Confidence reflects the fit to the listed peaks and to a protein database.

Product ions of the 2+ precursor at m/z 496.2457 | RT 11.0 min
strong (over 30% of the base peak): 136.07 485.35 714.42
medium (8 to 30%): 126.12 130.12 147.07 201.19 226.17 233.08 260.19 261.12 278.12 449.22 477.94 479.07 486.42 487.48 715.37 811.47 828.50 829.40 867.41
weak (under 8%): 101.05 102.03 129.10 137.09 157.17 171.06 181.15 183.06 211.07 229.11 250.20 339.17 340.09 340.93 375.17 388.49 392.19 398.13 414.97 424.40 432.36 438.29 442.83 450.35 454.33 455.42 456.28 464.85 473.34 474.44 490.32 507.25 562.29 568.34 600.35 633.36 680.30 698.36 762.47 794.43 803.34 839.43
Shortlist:
1. YNNDPQIK (99%)
Theoretical neutral mass: 990.4771 Da | Intensity explained: 42% | Backbone bonds with an ion: 6 of 7 | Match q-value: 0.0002 | Protein's organism: Ruminiclostridium cellulolyticum | Order taken from the database: P5-Q6
Fragment assignments:
485.35 → y4
714.42 → y6
828.50 → y7
147.07 → y1
278.12 → b2
486.42 → y4 isotope
715.37 → y6 isotope
261.12 → b2-NH3
260.19 → y2
829.40 → y7 isotope
811.47 → y7-NH3
130.12 → y1-NH3
600.35 → y5
250.20 → a2
129.10 → y1-H2O
507.25 → b4
392.19 → b3
375.17 → b3-NH3

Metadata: Experimental condition: organism: Ruminiclostridium cellulolyticum + Desulfovibrio vulgaris + Methanospirillum hungatei + Methanosaeta concilii; strain: H10 + Hildenborough + JF-1 + GP6; material: cells (quad-culture cell pellet); medium: modified VM medium with 10 g/L cellulose. Digestion: trypsin. MS2 spectra: HCD, acquired on LTQ Orbitrap Elite. Fragments were measured at unit resolution, so match them within 0.5 m/z.